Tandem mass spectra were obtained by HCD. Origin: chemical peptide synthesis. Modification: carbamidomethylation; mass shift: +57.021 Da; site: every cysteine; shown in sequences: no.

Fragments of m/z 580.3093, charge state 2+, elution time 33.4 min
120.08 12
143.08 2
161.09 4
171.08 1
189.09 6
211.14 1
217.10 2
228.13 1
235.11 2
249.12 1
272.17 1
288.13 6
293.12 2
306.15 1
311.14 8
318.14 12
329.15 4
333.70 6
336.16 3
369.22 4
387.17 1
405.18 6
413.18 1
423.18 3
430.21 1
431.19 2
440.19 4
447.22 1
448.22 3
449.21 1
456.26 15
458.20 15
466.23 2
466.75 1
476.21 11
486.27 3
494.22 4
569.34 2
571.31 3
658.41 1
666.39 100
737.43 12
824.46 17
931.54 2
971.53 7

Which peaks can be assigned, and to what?
272.17: y2 +PR
456.26: y4 +PS
569.34: y5 +L
666.39: y6 +P
333.70: y6 2+
737.43: y7 +A
369.22: y7 2+
824.46: y8 +S
971.53: y9 +F
486.27: y9 2+
189.09: b2 +ST
336.16: b3 +F
423.18: b4 +S
494.22: b5 +A
171.08: b2-H2O
318.14: b3-H2O
405.18: b4-H2O
476.21: b5-H2O
161.09: a2
466.23: a5
571.31: p-H2O 2+
211.14: int(PL)
217.10: int(FS-H2O)
235.11: int(FS)
249.12: int(TF)
288.13: int(FSA-H2O)
306.15: int(FSA)
120.08: immonium F

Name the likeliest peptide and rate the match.
- STFSAPLPSPR: very high

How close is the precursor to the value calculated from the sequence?
We calculate m/z 580.3089, so the error is +0.6 ppm.

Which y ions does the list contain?
y2, y4, y5, y6, y7, y8 and y9.

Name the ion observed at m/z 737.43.
Ion y7 is the peak at m/z 737.43: the last 7 residues (APLPSPR), charge 1+.